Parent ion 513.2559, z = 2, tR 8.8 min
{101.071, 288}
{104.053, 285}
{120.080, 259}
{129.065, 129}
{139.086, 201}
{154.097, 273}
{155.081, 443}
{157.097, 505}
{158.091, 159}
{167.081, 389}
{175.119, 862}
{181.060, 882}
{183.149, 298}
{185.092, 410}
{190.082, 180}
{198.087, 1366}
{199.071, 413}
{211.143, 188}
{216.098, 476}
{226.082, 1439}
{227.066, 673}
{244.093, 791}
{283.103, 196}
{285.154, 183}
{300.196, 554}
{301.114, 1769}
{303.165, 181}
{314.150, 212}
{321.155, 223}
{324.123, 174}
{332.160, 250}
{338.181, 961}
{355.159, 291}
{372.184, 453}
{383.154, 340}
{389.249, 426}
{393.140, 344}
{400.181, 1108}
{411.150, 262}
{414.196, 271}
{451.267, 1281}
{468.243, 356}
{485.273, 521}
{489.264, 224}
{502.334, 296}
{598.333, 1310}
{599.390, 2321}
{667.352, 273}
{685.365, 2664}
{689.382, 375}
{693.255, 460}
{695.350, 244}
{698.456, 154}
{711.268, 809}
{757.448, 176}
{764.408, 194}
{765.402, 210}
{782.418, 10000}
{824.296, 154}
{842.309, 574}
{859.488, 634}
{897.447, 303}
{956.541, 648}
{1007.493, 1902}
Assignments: y1 +R at 175.119, y2 +Y at 338.181, y3 +L at 451.267, y4 +F at 598.333, y5 +S at 685.365, y6 +P at 782.418, y7 +D at 897.447, b2 +QD at 244.093, y1-NH3 at 158.091, y2-NH3 at 321.155, y5-H2O at 667.352, y6-H2O at 764.408, b2-H2O at 226.082, b2-NH3 at 227.066, b4-NH3 at 411.150, a1 at 101.071, a2 at 216.098, PS-CO internal at 157.097, PS-H2O internal at 167.081, PS internal at 185.092, PSF-H2O internal at 314.150, PSF internal at 332.160, imm F at 120.080
Leading candidate: QDPSFLYR
Confidence: 0.99
Mods: none
Formula: C47H68N12O14
Monoisotopic mass: 1024.4978 Da
Error: -0.5 ppm
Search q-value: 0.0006
Probable co-eluting peptide: EHGSGQDMVPILTR (3+, m/z 513.92): y3 at 389.249, y4 at 502.334, y5 at 599.390, y6 at 698.456, b7 at 711.268, b8 at 842.309

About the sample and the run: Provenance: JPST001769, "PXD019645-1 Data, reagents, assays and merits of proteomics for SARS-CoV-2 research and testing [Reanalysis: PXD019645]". Protease used: trypsin. Which instrument? Orbitrap Fusion Lumos.